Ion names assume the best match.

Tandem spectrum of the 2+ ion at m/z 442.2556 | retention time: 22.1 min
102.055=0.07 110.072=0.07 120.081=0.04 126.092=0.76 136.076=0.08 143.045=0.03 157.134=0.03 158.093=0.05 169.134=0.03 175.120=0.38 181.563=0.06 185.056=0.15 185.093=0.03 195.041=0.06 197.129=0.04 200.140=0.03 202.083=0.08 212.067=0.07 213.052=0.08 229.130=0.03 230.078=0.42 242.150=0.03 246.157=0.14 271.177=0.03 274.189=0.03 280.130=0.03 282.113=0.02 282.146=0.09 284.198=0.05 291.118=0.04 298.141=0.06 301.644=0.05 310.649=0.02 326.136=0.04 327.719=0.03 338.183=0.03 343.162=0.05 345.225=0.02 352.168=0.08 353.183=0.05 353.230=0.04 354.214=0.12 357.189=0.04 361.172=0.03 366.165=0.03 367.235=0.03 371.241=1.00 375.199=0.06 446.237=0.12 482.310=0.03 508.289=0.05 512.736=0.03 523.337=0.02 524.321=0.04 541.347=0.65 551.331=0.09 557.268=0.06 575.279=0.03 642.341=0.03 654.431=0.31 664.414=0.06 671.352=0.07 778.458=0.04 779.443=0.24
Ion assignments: 175.12 is y(1) +R | 274.19 is y(2) +V | 371.24 is y(3) +P | 541.35 is y(4) +K(ac) | 271.18 is y(4)(2+) | 654.43 is y(5) +I | 327.72 is y(5)(2+) | 230.08 is b(2) +DN | 343.16 is b(3) +I | 158.09 is y(1)-17 | 353.23 is y(3)-18 | 354.21 is y(3)-17 | 523.34 is y(4)-18 | 524.32 is y(4)-17 | 212.07 is b(2)-18 | 213.05 is b(2)-17 | 326.14 is b(3)-17 | 202.08 is a(2) | 169.13 is internal-PV-28 | 197.13 is internal-PV | 284.20 is internal-IK(ac) | 367.24 is internal-K(ac)PV | 126.09 is imm. K(ac)-17
Possible sequences:
1. DNIK(ac)PVR, probability 0.99
Mods: acetylation on K4 | Formula: C38H66N12O12 | Calculated monoisotopic mass: 882.4923 Da | Error: +4.9 ppm | Intensity explained: 65% | Bonds covered: 5 of 6 | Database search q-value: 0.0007 | From protein: tRNA (adenine(58)-N(1))-methyltransferase catalytic subunit TRM61 (GCD14, P46959) | Location: 26-32 | Species: Saccharomyces cerevisiae | Precursor neutral mass: 882.497 Da

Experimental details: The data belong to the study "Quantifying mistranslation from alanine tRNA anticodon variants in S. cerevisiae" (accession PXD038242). The sample is from Saccharomyces cerevisiae. Conditions of this sample: material: cells; medium: medium lacking leucine and uracil. Cleaved with trypsin. The instrument was Orbitrap Eclipse, and the fragmentation method was HCD.